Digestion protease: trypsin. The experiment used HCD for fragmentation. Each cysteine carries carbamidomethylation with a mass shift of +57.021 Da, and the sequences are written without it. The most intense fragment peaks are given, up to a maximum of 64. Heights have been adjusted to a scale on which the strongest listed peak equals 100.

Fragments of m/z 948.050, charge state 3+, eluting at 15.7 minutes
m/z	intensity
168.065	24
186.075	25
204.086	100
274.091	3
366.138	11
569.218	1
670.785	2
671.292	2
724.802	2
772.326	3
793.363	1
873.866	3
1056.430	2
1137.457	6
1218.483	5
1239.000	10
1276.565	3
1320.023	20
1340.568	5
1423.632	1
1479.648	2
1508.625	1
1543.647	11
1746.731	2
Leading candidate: no reliable match